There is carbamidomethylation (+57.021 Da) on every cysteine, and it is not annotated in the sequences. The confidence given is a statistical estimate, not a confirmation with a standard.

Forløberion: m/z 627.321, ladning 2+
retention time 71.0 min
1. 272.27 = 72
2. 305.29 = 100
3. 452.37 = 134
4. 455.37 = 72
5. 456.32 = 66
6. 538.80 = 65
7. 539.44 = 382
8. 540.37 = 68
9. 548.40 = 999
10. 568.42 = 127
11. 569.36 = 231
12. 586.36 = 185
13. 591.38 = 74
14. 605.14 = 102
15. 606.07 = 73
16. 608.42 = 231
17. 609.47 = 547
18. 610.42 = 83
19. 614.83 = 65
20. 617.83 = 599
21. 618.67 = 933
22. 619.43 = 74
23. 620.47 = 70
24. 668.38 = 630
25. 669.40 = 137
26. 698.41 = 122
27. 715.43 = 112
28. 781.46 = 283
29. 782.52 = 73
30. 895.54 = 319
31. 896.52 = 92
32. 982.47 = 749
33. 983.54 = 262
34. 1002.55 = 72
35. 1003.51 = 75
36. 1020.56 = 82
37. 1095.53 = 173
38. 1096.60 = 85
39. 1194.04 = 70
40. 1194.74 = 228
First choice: SALSNLESFASK
ID confidence: very high
Next best: none
Modified residues: none; Calculated mass: 1252.6299 Da; Backbone bonds with an ion: 9 of 11; Protein: Lipoprotein, putative (BB_K01, O50805); Location: 258-269; Measured neutral mass: 1252.627 Da
Fragment matches:
1. 272.27 = 72 = b3
2. 305.29 = 100 = y3
3. 452.37 = 134 = y4
4. 455.37 = 72 = b5-H2O
5. 456.32 = 66 = unassigned
6. 538.80 = 65 = unassigned
7. 539.44 = 382 = y5
8. 540.37 = 68 = y5 M+1
9. 548.40 = 999 = y10++
10. 568.42 = 127 = b6-H2O
11. 569.36 = 231 = b6-NH3
12. 586.36 = 185 = b6
13. 591.38 = 74 = unassigned
14. 605.14 = 102 = unassigned
15. 606.07 = 73 = unassigned
16. 608.42 = 231 = unassigned
17. 609.47 = 547 = unassigned
18. 610.42 = 83 = unassigned
19. 614.83 = 65 = unassigned
20. 617.83 = 599 = unassigned
21. 618.67 = 933 = precursor-H2O++
22. 619.43 = 74 = unassigned
23. 620.47 = 70 = unassigned
24. 668.38 = 630 = y6
25. 669.40 = 137 = y6 M+1
26. 698.41 = 122 = b7-NH3
27. 715.43 = 112 = b7
28. 781.46 = 283 = y7
29. 782.52 = 73 = y7 M+1
30. 895.54 = 319 = y8
31. 896.52 = 92 = y8 M+1
32. 982.47 = 749 = y9
33. 983.54 = 262 = y9 M+1
34. 1002.55 = 72 = b10-H2O
35. 1003.51 = 75 = b10-NH3
36. 1020.56 = 82 = b10
37. 1095.53 = 173 = y10
38. 1096.60 = 85 = y10 M+1
39. 1194.04 = 70 = unassigned
40. 1194.74 = 228 = unassigned

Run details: Sample source (organism): Borreliella burgdorferi. The sample: run type: fraction series; strain: B31-5A4; material: cell lysate; medium: BSK-II medium; extract: glycerol gradient 10-40% fraction; fraction: fraction 1. Digested with trypsin. These are CID spectra acquired on LTQ Orbitrap Velos. Fragment masses are of low resolution, good to about 0.5 m/z.